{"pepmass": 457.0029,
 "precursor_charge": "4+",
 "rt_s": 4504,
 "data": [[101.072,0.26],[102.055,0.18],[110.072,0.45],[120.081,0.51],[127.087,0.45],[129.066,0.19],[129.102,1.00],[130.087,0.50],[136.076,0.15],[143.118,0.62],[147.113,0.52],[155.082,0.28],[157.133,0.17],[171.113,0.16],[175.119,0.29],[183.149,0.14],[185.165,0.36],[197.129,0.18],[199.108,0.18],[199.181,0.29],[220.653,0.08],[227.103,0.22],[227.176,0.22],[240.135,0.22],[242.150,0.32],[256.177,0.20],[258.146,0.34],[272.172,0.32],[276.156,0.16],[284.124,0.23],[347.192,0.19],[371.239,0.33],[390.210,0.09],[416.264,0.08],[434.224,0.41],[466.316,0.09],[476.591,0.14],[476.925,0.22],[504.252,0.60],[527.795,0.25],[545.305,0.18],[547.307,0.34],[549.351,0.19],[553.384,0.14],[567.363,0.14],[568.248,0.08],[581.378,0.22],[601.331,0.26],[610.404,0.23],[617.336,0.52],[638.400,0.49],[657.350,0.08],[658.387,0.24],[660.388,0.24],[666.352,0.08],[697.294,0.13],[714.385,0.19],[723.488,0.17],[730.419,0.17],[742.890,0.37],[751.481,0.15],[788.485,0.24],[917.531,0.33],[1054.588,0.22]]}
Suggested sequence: AGLVGPEFHEKLLSAEK
Estimated confidence: very strong
Molecular formula: C83H133N21O25
Explained intensity: 47%
Bond coverage: 14 of 16
Protein: Plectin (PLEC, Q15149)
Position in protein: 3221-3237
Protein's organism: Homo sapiens
Identified fragments: 101.072 is a2; 102.055 is imm(E); 110.072 is imm(H); 120.081 is imm(F); 129.066 is b2; 129.102 is y1-H2O; 130.087 is y1-NH3; 147.113 is y1; 242.150 is b3; 258.146 is y2-H2O; 276.156 is y2; 284.124 is GPE internal; 347.192 is y3; 434.224 is y4; 476.591 is y12+++; 476.925 is y12+++ 13C; 527.795 is y9++; 547.307 is y5; 601.331 is y10++; 660.388 is y6; 714.385 is y12++; 742.890 is y13++; 788.485 is y7; 917.531 is y8; 1054.588 is y9
Probable co-eluting peptide: RVPLTALLNQSR [z=3] - 175.119 is y1; 256.177 is b2; 390.210 is y3; 466.316 is b4; 504.252 is y4; 567.363 is b5; 617.336 is y5; 638.400 is b6; 730.419 is y6; 751.481 is b7

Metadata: Origin (species): Homo sapiens. The sample: material: primary fibroblasts; treatment: untreated control; extract: nuclear protein fraction; method: LC-MS/MS Q Exactive, data-dependent, label-free. Proteolytic enzyme: trypsin. Ions fragmented via HCD.